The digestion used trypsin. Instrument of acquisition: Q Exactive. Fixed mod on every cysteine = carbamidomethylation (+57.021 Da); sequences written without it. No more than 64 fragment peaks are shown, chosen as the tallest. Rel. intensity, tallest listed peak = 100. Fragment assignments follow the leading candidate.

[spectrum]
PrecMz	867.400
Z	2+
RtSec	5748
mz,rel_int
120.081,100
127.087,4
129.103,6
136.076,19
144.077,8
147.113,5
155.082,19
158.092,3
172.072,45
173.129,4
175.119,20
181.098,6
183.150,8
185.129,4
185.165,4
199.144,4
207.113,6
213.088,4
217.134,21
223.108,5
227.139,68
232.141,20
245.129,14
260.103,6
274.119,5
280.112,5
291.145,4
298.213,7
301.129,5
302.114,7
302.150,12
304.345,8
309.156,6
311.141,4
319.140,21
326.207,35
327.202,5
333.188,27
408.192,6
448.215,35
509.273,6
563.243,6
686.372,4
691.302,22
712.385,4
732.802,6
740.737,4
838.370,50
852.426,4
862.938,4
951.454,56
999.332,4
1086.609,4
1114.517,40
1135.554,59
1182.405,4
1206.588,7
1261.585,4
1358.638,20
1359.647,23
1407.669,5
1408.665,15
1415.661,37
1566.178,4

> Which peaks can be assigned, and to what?
mz,ion
120.081,immonium F
127.087,internal GP-CO
136.076,immonium Y
144.077,a2
155.082,internal GP
158.092,y1-NH3
172.072,b2
175.119,y1
217.134,internal PF-CO
232.141,y2
245.129,internal PF
291.145,a3
301.129,b3-H2O
302.114,b3-NH3
302.150,internal FGP
311.141,internal FY
319.140,b3
408.192,internal PFY
448.215,y4
563.243,y5
691.302,y6
838.370,y7
951.454,y8
1114.517,y9
1261.585,y10
1358.638,y11
1359.647,y11 iso1
1415.661,y12

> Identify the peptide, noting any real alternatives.
NGFGPFYLFQDSEGR (99%)

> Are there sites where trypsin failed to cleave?
Missed cleavages: none.

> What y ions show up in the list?
y1, y2, y4, y5, y6, y7, y8, y9, y10, y11 and y12.